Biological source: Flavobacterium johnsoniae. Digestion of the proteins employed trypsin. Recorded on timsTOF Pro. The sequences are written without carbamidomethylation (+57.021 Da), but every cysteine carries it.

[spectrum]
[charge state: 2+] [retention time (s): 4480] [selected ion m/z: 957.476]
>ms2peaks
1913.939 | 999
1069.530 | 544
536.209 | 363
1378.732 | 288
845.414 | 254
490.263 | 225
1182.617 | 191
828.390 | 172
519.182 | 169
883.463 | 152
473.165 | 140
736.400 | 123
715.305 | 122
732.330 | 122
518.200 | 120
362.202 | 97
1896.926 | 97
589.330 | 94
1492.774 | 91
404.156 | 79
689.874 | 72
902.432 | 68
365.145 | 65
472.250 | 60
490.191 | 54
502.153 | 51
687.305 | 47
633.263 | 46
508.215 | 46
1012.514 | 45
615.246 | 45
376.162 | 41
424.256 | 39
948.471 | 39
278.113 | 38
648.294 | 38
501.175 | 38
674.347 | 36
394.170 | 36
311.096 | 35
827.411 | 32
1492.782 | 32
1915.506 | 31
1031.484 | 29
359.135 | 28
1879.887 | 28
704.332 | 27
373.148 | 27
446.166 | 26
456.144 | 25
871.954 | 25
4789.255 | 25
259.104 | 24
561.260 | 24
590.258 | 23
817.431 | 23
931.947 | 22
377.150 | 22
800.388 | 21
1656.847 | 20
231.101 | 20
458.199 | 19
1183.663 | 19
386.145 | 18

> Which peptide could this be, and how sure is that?
GNSYNPVIGEFFVQNTK
Confidence in the match: 0.99
Other contenders: n/a

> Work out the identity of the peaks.
259.10 [b3], 278.11 [int(YN)], 362.20 [y3], 365.15 [int(NSY)], 404.16 [b4-H2O], 424.26 [int(NPVI)], 472.25 [y4-H2O], 490.26 [y4], 508.22 [a5], 518.20 [b5-H2O], 519.18 [b5-NH3], 536.21 [b5], 589.33 [y5], 615.25 [b6-H2O], 633.26 [b6], 689.87 [y12++], 704.33 [a7], 715.31 [b7-NH3], 732.33 [b7], 736.40 [y6], 827.41 [b8-H2O], 828.39 [b8-NH3], 845.41 [b8], 883.46 [y7], 902.43 [b9], 948.47 [prec-H2O++], 1012.51 [y8], 1031.48 [b10], 1069.53 [y9], 1182.62 [y10], 1378.73 [y12], 1492.78 [y13], 1913.94 [prec]

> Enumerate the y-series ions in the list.
y3, y4, y5, y6, y7, y8, y9, y10, y12 and y13.

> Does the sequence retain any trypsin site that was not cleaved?
No site was missed.

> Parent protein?
Porin (BKM63_10750, A0A1J7CKJ1), residues 581 to 597 (other genes whose proteins hold it: 1).

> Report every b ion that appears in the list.
b3, b5, b6, b7, b8, b9 and b10.